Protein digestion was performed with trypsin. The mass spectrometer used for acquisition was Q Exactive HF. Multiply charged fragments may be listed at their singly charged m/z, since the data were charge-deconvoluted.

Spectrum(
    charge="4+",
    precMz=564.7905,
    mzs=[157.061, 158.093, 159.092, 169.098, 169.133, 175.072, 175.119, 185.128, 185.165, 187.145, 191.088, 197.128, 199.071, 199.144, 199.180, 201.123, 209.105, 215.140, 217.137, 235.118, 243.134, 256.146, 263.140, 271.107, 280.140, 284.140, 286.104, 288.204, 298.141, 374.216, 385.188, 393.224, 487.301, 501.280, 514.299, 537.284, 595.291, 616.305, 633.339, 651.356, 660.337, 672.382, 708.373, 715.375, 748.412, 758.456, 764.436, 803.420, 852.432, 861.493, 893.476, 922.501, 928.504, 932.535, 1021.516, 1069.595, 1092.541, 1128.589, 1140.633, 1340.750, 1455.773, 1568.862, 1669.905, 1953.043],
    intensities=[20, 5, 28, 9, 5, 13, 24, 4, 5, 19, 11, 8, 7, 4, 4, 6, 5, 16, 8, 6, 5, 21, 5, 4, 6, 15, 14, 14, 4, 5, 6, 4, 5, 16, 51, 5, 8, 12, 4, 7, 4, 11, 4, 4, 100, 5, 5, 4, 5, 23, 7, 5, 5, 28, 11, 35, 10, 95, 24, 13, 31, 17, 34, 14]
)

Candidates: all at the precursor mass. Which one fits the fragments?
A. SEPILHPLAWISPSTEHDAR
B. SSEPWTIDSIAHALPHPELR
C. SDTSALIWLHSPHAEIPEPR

Result: B, SSEPWTIDSIAHALPHPELR. Matching b and y ions: 1 for A, 16 for B and 2 for C.

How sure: confident
Annotated peaks: 157.061 [b2-18]; 158.093 [y1-17]; 159.092 [immonium W]; 175.072 [b2]; 175.119 [y1]; 185.128 [internal IA]; 187.145 [internal TI-28]; 197.128 [internal TI-18]; 201.123 [internal SI]; 209.105 [internal AH]; 215.140 [internal TI]; 235.118 [internal PH]; 243.134 [internal EL]; 256.146 [internal PW-28]; 280.140 [internal AHA]; 284.140 [internal PW]; 286.104 [b3-18]; 288.204 [y2]; 385.188 [internal PWT]; 393.224 [internal IAHA]; 514.299 [y4]; 651.356 [y5]; 748.412 [y6]; 861.493 [y7]; 928.504 [y16^2]; 932.535 [y8]; 1069.595 [y9]; 1140.633 [y10]; 1340.750 [y12]; 1455.773 [y13]; 1568.862 [y14]; 1669.905 [y15]; 1953.043 [y17]